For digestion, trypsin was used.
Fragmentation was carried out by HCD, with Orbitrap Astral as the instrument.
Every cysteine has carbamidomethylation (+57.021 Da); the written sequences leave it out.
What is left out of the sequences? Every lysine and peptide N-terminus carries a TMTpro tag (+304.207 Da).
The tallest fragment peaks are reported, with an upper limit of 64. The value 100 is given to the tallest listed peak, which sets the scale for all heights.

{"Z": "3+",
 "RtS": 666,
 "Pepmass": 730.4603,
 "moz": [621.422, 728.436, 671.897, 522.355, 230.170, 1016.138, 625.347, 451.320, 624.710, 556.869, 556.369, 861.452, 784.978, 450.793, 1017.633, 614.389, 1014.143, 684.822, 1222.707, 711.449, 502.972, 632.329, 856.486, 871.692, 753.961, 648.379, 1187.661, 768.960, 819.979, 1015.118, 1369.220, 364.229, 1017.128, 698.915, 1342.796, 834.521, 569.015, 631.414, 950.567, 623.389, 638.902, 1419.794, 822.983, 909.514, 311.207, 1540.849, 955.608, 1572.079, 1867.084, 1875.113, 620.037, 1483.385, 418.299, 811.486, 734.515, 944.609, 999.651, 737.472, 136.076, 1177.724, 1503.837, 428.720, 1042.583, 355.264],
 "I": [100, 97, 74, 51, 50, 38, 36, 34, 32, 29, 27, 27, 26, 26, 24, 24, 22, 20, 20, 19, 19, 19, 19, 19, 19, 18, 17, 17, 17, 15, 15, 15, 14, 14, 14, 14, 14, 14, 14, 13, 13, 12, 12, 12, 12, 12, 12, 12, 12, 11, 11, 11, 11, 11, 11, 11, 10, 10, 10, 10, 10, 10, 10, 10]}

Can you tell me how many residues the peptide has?
Length: 11 residues.

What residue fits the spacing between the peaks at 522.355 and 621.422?
gap=99.067; residue=valine (V); residue mass=99.068

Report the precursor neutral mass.
The calculation (m/z − 1.00728) × 3 returns 2188.359 Da.

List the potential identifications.
KYVLDDLIVAK [0.99]

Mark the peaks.
y1	451.320
y2	522.355
y3	621.422
y4	734.515
b2 2+	450.793
b3	999.651
b4 2+	556.869
b5 2+	614.389
b6	1342.796
b6 2+	671.897
b7 2+	728.436
b8 2+	784.978
b9 2+	834.521
y6-H2O	944.609
imm(Y)	136.076

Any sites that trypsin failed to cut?
1 altogether: after K1.

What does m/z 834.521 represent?
For m/z 834.521, the assignment is b9 2+: the first 9 residues (KYVLDDLIV), charge 2+.